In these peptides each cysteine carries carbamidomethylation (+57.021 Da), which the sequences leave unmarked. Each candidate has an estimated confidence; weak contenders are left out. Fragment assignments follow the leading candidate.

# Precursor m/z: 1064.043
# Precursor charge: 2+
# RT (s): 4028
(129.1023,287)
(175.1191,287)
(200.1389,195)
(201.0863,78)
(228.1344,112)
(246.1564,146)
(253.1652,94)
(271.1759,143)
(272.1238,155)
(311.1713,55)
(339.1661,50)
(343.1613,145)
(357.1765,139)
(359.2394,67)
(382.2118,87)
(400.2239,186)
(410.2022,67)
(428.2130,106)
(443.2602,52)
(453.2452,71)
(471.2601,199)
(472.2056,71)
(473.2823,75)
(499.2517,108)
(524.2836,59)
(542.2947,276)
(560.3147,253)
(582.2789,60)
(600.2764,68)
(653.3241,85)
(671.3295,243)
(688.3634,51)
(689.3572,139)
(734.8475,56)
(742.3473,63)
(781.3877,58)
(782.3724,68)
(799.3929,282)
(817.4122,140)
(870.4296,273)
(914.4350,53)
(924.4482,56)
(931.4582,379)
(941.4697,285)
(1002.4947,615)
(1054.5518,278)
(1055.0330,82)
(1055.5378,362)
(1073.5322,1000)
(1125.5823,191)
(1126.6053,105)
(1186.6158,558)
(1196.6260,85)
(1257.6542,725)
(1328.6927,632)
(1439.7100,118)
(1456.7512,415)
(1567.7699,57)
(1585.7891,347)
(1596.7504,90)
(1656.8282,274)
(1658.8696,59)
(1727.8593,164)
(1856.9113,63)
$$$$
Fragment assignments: y1+ (175.1191), y2+ (246.1564), y3+ (359.2394), y4+ (473.2823), y5+ (560.3147), y6+ (689.3572), y7+ (817.4122), y8+ (931.4582), y9+ (1002.4947), y10+ (1073.5322), y11+ (1186.6158), y12+ (1257.6542), y13+ (1328.6927), y14+ (1456.7512), y15+ (1585.7891), y16+ (1656.8282), y17+ (1727.8593), y18+ (1856.9113), b2+ (200.1389), b3+ (271.1759), b5+ (471.2601), b6+ (542.2947), b7+ (671.3295), b8+ (799.3929), b9+ (870.4296), b10+ (941.4697), b11+ (1054.5518), b12+ (1125.5823), b13+ (1196.6260), b16+ (1567.7699), y8-NH3+ (914.4350), y14-NH3+ (1439.7100), b3-H2O+ (253.1652), b4-H2O+ (382.2118), b5-H2O+ (453.2452), b6-H2O+ (524.2836), b7-H2O+ (653.3241), b8-H2O+ (781.3877), b8-NH3+ (782.3724), b10-NH3+ (924.4482), a5+ (443.2602), precursor-H2O++ (1055.0330), precursor-NH3++ (1055.5378), AE internal (201.0863), NI internal (228.1344), AEA internal (272.1238), AEAA internal (343.1613)
Peptide call: AKAEAAEQAALAANQESNIAR, secure, 99%
Modifications: none
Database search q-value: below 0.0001
Protein: Junctophilin-2 (Jph2, Q9ET78)
Location: 390-410
Taxon: Mus musculus
Observed mass: 2126.071 Da
Order taken from the database: A1-K2

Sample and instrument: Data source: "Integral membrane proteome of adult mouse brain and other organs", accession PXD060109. The sample comes from Mus musculus. Sample conditions: genotype: wild type; material: skeletal muscle; extract: integral membrane fraction (carbonate-extracted); time: adult. The proteins were cleaved with trypsin.